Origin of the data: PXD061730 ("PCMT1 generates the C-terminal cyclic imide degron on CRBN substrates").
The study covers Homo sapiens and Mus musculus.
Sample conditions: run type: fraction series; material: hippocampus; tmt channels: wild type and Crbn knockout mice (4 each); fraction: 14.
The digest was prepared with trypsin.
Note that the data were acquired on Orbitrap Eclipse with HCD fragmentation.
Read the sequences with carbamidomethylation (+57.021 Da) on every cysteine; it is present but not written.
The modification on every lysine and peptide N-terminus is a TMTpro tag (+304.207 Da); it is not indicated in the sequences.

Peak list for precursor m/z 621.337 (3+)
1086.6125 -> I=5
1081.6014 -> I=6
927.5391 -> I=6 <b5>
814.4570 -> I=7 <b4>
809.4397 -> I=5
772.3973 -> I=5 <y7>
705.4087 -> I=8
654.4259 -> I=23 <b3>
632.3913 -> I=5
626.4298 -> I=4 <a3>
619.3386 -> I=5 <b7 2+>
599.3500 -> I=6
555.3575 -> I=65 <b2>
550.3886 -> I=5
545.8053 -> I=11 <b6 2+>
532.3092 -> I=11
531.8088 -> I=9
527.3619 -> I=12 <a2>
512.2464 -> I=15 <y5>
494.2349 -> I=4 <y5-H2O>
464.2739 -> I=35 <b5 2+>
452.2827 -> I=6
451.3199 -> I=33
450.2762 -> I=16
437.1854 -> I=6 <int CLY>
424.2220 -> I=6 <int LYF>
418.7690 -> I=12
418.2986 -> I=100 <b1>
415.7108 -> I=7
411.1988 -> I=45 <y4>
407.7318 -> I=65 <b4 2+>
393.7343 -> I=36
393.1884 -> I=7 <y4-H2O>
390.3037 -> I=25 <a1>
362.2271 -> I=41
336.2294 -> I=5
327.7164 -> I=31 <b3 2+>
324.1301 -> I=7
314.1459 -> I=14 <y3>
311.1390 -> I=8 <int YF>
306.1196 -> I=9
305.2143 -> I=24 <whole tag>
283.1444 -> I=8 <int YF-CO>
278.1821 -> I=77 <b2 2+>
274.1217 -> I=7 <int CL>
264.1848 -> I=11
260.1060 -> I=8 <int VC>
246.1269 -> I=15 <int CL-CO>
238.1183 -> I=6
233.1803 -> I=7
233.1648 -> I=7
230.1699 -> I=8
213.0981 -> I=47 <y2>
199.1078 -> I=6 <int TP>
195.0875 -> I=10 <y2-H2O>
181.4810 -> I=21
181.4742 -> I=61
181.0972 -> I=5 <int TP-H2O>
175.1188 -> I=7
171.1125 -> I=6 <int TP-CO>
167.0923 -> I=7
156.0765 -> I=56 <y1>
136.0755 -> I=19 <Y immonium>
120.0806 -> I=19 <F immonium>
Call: IHVCLYFITPTGH
Probability: 99%
Calculated monoisotopic mass: 1860.9881 Da
Share of listed intensity explained: 69%
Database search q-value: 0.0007
Neutral mass: 1860.989 Da
Cleavage: one end was not made by the enzyme
Order not shown by the fragments: none